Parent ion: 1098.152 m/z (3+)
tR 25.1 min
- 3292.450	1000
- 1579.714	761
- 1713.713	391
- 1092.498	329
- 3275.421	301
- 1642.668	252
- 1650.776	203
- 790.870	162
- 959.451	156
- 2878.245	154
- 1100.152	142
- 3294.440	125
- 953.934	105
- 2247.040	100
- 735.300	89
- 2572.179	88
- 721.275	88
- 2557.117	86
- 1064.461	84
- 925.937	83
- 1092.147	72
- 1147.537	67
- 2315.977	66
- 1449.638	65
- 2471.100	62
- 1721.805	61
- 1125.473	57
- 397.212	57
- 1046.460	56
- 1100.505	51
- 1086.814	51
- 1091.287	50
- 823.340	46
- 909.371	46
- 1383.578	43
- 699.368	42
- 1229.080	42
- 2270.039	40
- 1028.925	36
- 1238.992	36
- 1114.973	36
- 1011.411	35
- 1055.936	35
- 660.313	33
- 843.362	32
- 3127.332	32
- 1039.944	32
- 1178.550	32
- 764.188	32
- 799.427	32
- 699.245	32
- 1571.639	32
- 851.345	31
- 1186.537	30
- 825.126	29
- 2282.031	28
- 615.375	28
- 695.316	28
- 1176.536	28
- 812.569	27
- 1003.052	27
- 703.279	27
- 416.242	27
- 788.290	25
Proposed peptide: SDASTC[Carbamidomethyl]VTSTTC[Propionamide]TGQAAPYTATSC[Carbamidomethyl]TSTLSYK
Est. probability: 0.35
Other candidates: nothing close
Precursor neutral mass: 3291.434 Da
Identified fragments: y3 = 397.212 | y12(2+) = 660.313 | b7-H2O = 703.279 | b7 = 721.275 | y7 = 799.427 | b9 = 909.371 | y18(2+) = 953.934 | y8 = 959.451 | parent-H2O(3+) = 1092.147 | y10 = 1147.537 | b15 = 1571.639 | y14 = 1579.714 | b16 = 1642.668 | y15 = 1650.776 | b17 = 1713.713 | y16 = 1721.805 | b23-H2O = 2315.977 | y23 = 2471.100 | y24 = 2572.179 | b28-H2O = 2878.245 | parent = 3292.450

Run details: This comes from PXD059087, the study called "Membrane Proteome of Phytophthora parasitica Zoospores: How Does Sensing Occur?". The sample originates from Phytophthora nicotianae. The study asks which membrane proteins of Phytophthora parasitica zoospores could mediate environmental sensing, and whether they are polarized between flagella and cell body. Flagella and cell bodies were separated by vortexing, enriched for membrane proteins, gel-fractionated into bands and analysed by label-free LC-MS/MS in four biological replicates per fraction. Recorded for this sample: material: zoospore cell body membrane fraction; time: zoospore stage; medium: V8 liquid medium, then 2% water agar for 7 days, zoospores released in water; extract: membrane-enriched (Mem-PER), SDS-PAGE gel band in-gel tryptic digest. Peptides were produced with trypsin as the protease. MS/MS acquired on timsTOF Pro.